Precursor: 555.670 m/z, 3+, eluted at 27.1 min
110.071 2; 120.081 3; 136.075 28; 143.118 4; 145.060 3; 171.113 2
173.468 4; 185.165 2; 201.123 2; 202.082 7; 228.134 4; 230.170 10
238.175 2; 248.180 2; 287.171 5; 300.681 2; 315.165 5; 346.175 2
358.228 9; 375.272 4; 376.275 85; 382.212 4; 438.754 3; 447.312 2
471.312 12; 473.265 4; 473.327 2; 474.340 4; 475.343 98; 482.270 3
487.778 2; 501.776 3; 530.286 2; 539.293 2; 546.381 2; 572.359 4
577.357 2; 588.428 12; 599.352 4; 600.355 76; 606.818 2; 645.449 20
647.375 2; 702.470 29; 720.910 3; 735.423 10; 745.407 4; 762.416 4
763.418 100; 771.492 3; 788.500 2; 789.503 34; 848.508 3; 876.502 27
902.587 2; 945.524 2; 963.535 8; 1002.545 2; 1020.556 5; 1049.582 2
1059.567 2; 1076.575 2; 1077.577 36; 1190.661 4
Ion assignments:
mz,ion
763.418,b(4)
475.343,y(2)
376.275,y(1)
600.355,b(3)
1077.577,b(8)
789.503,y(6)
702.470,y(5)
136.075,imm Y
876.502,b(5)
645.449,y(4)
471.312,b(2)
588.428,y(3)
230.170,intact tag
735.423,a(4)
358.228,b(1)
963.535,b(6)
202.082,int. SGG
1020.556,b(7)
315.165,int. LSGG
572.359,a(3)
143.118,int. GL-CO
745.407,b(4)-H2O
228.134,int. GGL
1190.661,b(9)
848.508,a(5)
145.060,int. SG
771.492,y(6)-H2O
1002.545,b(7)-H2O
171.113,int. GL
1059.567,b(8)-H2O
201.123,int. LS
945.524,b(6)-H2O
902.587,y(7)
238.175,y(2)(2+)
1049.582,a(8)
Best hit: [TMT6plex]-QLEYLSGGLVK[TMT6plex]
Est. probability: 0.99
PTMs: a TMT 6/10/11-plex tag on the N-terminus and a TMT 6/10/11-plex tag on K11
Formula: C71[13C]8H131N15[15N]2O21
Calculated monoisotopic mass: 1663.9915 Da
Intensity explained: 89%
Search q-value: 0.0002
Organism: Chaetomium thermophilum
Measured neutral mass: 1663.988 Da
Order taken from the database: none

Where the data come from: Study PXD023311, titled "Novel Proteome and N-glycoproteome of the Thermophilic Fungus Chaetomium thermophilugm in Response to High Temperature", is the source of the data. Taxon: Thermochaetoides thermophila. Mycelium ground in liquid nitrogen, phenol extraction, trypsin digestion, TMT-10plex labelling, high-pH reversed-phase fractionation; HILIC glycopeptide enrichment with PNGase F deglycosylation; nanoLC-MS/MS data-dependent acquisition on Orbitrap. Digested with trypsin. Fragmentation by HCD; spectra measured on Q Exactive Plus.